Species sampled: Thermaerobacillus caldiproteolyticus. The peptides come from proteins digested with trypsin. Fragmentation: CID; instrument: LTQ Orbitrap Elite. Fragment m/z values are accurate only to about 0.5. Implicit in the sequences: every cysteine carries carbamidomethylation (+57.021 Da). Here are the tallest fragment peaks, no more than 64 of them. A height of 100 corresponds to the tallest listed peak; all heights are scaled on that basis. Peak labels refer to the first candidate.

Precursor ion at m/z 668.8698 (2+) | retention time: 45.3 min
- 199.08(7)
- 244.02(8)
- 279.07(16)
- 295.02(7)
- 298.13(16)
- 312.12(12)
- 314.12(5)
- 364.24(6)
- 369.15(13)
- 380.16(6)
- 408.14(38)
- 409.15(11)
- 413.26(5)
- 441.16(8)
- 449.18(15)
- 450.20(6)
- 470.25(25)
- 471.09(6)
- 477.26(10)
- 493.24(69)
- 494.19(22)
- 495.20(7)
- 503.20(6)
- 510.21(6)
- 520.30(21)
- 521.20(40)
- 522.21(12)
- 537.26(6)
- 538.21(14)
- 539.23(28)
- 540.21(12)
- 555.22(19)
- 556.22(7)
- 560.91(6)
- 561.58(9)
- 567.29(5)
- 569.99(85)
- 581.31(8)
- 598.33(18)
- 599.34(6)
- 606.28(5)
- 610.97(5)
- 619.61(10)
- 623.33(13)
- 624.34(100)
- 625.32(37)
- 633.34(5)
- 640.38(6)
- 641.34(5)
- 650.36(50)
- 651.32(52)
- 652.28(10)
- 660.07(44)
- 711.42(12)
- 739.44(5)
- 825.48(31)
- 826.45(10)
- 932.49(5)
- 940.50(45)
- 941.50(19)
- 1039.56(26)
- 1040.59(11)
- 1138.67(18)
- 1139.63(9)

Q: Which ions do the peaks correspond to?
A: 312.12 is y(2), 369.15 is y(3), 470.25 is y(4), 598.33 is y(5), 711.42 is y(6), 825.48 is y(7), 413.26 is y(7)(2+), 940.50 is y(8), 1039.56 is y(9), 520.30 is y(9)(2+), 1138.67 is y(10), 569.99 is y(10)(2+), 619.61 is y(11)(2+), 199.08 is b(2), 298.13 is b(3), 739.44 is b(7), 581.31 is y(5)-NH3, 560.91 is y(10)-H2O(2+), 660.07 is precursor-H2O(2+), 471.09 is y(4) 13C, 599.34 is y(5) 13C, 826.45 is y(7) 13C, 941.50 is y(8) 13C, 1040.59 is y(9) 13C, 1139.63 is y(10) 13C

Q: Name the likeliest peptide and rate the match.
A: VVVVDNLQTGHR
How sure: 0.99

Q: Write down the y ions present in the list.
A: y2, y3, y4, y5, y6, y7, y8, y9, y10 and y11.

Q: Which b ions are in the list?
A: b2, b3 and b7.